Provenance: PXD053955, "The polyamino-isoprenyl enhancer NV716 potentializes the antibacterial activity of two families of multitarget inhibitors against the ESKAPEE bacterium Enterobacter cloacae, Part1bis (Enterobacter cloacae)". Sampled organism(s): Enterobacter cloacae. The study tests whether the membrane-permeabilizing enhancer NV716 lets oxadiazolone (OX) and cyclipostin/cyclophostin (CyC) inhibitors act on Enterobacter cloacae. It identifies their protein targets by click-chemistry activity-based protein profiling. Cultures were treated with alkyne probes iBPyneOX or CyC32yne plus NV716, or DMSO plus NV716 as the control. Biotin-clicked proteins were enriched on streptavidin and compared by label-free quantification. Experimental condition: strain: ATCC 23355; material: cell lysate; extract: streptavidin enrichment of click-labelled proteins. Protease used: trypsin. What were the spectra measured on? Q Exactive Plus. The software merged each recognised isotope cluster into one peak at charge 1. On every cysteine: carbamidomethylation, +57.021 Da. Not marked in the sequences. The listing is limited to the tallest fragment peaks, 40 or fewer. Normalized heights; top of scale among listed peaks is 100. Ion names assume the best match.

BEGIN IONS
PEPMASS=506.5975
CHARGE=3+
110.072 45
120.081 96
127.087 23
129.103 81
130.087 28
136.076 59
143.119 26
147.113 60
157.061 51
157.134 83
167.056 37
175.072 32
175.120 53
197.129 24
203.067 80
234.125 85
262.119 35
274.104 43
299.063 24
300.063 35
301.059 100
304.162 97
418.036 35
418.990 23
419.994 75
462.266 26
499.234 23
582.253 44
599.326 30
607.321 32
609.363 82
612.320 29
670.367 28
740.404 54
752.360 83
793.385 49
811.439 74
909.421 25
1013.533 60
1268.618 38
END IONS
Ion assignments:
* 147.113 = y(1)
* 607.321 = y(5)
* 304.162 = y(5)^2+
* 793.385 = y(7)
* 499.234 = b(4)
* 612.320 = b(5)
* 129.103 = y(1)-18
* 130.087 = y(1)-17
* 197.129 = b(2)-64
* 110.072 = imm H
* 120.081 = imm F
Rank 1: M(+15.99)IHTLLGEANFQK (confidence 0.90)
Error: -0.1 ppm
Matched intensity: 28%
Bond coverage: 5 of 12
Organism: Enterobacter cloacae
Residues whose order the peaks leave open: M1-T4, G7-E8, A9-Q12